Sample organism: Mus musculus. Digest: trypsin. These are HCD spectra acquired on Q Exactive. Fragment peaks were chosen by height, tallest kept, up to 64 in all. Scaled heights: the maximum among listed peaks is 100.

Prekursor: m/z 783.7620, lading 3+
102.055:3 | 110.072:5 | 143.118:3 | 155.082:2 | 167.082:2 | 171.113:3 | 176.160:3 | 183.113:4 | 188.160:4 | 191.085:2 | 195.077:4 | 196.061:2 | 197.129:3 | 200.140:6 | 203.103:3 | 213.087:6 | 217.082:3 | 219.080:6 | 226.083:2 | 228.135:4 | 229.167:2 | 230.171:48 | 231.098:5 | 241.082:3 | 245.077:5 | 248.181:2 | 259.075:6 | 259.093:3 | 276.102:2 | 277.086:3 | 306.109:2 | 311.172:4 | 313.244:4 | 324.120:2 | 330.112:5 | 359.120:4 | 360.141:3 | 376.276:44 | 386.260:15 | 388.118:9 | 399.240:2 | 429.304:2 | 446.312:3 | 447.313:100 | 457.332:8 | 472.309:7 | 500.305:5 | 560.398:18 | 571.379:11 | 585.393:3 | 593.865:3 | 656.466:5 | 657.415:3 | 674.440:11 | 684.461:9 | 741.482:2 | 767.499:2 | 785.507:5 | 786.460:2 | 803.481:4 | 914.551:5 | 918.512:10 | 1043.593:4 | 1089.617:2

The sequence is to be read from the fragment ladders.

Precursor neutral mass is 2348.264 Da (m/z 783.7620, charge state 3+).

Start at 19.018 (water plus a proton) and follow the y series from the C-terminus:
y1 376.276: +357.258 = K(+229.16)
y2 447.313: +71.037 = A
y3 560.398: +113.085 = L/I
y4 674.440: +114.042 = N
y5 803.481: +129.041 = E
y6 918.512: +115.031 = D
From the last y ion to the intact peptide (MH+): 1430.76 = an unresolved gap

b series from the N-terminal end, starting value H+ (1.007):
b2 457.332: +456.325 = tentatively K(+229.16) + V, order unknown
b3 571.379: +114.047 = N
b4 684.461: +113.082 = L/I
b5 785.507: +101.046 = T
b6 914.551: +129.044 = E
b7 1043.593: +129.042 = E

Between the cleavages of b 1043.593 and y 918.512, by the precursor mass: 388.17 = an unresolved gap

Partial sequence: {456.325}NLTEE{388.17}DENLAK[TMT6plex]. Each L may be isoleucine.

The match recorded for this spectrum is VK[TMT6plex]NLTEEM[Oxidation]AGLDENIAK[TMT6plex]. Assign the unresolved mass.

VK[TMT6plex] weighs 456.326, for the gap of 456.325.
M[Oxidation]AGL weighs 388.178, for the gap of 388.17.
Whole peptide: calculated 2348.266 Da, measured 2348.264.

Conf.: 99%
Fragment ions: 102.055: imm E, 143.118: internal GL-28, 171.113: internal GL, 191.085: internal M[Oxidation]A-28, 200.140: internal NL-28, 203.103: internal TE-28, 213.087: internal TE-18, 217.082: internal DE-28, 219.080: internal M[Oxidation]A, 228.135: internal NL, 229.167: b2(2+), 230.171: intact tag, 231.098: internal TE, 241.082: internal EE-18, 245.077: internal DE, 259.075: internal EM[Oxidation]-18, 259.093: internal EE, 276.102: internal M[Oxidation]AG, 277.086: internal EM[Oxidation], 359.120: internal DEN, 360.141: internal TEE, 376.276: y1, 429.304: y2-18, 447.313: y2, 457.332: b2, 472.309: internal K[TMT6plex]N, 560.398: y3, 571.379: b3, 585.393: internal K[TMT6plex]NL, 656.466: a4, 657.415: y4-17, 674.440: y4, 684.461: b4, 767.499: b5-18, 785.507: b5, 786.460: y5-17, 803.481: y5, 914.551: b6, 918.512: y6, 1043.593: b7